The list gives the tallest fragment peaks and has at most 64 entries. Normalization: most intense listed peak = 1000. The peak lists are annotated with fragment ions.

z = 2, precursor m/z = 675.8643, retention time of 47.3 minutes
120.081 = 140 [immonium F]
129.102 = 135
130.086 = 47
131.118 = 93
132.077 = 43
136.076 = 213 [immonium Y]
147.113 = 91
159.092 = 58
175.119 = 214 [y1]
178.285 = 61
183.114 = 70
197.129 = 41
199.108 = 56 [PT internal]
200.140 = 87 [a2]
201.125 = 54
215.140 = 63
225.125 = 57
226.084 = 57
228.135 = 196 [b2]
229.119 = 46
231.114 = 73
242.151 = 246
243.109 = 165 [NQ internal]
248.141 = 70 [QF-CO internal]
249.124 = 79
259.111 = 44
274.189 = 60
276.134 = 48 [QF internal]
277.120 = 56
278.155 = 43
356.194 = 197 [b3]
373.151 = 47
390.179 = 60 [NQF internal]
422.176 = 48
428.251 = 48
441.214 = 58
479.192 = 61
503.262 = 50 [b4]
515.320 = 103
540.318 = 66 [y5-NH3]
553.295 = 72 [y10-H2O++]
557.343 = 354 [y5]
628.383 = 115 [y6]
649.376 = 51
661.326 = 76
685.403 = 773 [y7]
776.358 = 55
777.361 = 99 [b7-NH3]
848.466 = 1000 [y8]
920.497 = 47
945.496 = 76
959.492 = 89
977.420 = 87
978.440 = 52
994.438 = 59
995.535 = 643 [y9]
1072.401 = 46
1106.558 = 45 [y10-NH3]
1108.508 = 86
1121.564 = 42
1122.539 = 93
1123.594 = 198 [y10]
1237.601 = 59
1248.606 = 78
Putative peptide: INQFYGAPTAIR (confidence 0.99)
Monoisotopic mass: 1349.7092 Da
Error: +3.6 ppm
Backbone bonds with an ion: 7 of 11
Neutral mass: 1349.714 Da
Stretches of unproven order: I1-N2, P8-I11

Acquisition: Digestion: trypsin. For these measurements the instrument was Orbitrap Fusion Lumos.